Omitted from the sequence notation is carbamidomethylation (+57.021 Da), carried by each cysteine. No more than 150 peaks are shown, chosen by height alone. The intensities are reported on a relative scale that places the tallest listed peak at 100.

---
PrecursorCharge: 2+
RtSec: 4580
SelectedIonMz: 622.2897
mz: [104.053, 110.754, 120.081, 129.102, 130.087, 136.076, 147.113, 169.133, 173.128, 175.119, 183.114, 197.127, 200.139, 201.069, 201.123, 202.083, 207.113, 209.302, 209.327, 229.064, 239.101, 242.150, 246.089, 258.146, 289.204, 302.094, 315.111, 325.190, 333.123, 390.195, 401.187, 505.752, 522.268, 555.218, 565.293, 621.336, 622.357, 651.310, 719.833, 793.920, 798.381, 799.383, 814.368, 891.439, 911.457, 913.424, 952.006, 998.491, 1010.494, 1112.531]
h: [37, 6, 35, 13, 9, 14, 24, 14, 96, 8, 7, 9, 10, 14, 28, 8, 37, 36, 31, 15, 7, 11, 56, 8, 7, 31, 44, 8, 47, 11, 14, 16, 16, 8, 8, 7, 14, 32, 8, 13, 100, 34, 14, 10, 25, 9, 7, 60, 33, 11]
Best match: MNSIFENNFK
Conf.: 99%
Chemical formula: C55H82N14O17S
Theoretical neutral mass: 1242.5703 Da
Precursor mass error: -4.4 ppm
Intensity explained: 62%
Cleavages seen: 7 of 9
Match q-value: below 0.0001
Stretches of unproven order: N7-F9
Matched peaks: 104.053: immonium M, 120.081: immonium F, 129.102: y_1-H2O+, 130.087: y_1-NH3+, 147.113: y_1+, 173.128: internal SI-CO, 183.114: internal SI-H2O, 201.123: internal SI, 202.083: internal NS, 229.064: b_2-NH3+, 246.089: b_2+, 315.111: b_3-H2O+, 333.123: b_3+, 522.268: y_4+, 651.310: y_5+, 798.381: y_6+, 799.383: y_6+ isotope, 911.457: y_7+, 998.491: y_8+, 1112.531: y_9+

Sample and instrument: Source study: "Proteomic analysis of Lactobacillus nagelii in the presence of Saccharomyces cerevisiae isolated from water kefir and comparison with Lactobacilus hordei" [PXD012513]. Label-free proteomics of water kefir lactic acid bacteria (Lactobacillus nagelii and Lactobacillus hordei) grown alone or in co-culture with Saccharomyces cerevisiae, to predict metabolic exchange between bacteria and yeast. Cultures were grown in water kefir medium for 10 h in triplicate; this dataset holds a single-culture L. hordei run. Proteins were cut into peptides with trypsin. MS instrument: Q Exactive HF | fragmentation: HCD.